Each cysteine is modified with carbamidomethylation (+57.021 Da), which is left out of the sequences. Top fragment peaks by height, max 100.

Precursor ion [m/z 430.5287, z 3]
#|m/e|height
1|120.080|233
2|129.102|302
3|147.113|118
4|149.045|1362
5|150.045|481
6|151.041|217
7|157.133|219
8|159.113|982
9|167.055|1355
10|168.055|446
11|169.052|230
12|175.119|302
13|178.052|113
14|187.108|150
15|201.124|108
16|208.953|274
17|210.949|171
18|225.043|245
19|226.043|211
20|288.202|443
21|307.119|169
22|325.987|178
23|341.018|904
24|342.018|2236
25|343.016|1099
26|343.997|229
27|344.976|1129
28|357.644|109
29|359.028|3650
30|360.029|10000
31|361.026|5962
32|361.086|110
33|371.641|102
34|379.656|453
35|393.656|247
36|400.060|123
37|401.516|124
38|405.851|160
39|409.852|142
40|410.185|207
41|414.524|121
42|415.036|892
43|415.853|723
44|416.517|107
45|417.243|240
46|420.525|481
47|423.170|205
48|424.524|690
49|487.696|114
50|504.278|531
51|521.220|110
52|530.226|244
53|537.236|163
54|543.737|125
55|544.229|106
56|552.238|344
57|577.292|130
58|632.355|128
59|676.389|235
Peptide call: SVMSLTESELR and a calcium ion in place of two protons (+37.947 Da), position not fixed by the fragments
Probability: 35%
Precursor neutral mass: 1288.564 Da
Matched peaks: 159.113 a2 | 175.119 y1 | 187.108 b2 | 288.202 y2 | 401.516 y10 3+ | 417.243 y3 | 424.524 prec-H2O 3+ | 504.278 y4 | 552.238 y9 2+

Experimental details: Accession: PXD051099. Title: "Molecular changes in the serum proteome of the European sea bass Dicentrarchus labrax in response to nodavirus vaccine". The sample was sourced from Dicentrarchus labrax. Proteolysis: trypsin. Acquisition instrument: Orbitrap Exploris 480.